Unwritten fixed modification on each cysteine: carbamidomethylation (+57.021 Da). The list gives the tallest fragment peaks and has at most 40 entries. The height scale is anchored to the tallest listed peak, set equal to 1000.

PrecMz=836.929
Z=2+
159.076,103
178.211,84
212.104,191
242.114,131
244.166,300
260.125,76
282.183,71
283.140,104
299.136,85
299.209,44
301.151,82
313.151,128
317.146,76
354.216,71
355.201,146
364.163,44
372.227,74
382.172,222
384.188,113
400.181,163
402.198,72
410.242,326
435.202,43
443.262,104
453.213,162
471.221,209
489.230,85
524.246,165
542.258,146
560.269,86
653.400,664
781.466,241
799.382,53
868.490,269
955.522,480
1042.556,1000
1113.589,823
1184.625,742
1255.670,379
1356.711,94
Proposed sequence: ASASTAAASSSGAPLAQPK
ID confidence: 0.99
Modifications: none
Backbone bonds with an ion: 12 of 18
Protein match: DNA damage-binding protein 1 (LOC113492460, A0A7E5VBV3)
Organism: Trichoplusia ni
Measured neutral mass: 1671.843 Da
Stretches of unproven order: A1-S2, A3-S4, S11-A13, P14-L15, P18-K19
Fragment annotation: y(2) (244.166), y(3) (372.227), y(4) (443.262), y(6) (653.400), y(9) (868.490), y(10) (955.522), y(11) (1042.556), y(12) (1113.589), y(13) (1184.625), y(14) (1255.670), y(15) (1356.711), b(2) (159.076), b(4) (317.146), b(6) (489.230), b(7) (560.269), y(3)-18 (354.216), y(3)-17 (355.201), b(3)-18 (212.104), b(4)-18 (299.136), b(5)-18 (400.181), b(6)-18 (471.221), b(7)-18 (542.258), int(AST-18) (242.114), int(AST) (260.125), int(APL) (282.183), int(AAAS) (301.151), int(SGAP) (313.151), int(PLAQ) (410.242)

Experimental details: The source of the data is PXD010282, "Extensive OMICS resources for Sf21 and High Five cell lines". Species in the dataset: Spodoptera frugiperda and Trichoplusia ni. Sample conditions: strain: High Five; material: cells; extract: tryptic peptides, high pH reversed-phase prefractionated; method: MaxQuant Andromeda peak list, HCD FTMS. Digestion enzyme: trypsin. Processing: isotope clusters collapsed and converted to charge 1; other peaks left as measured.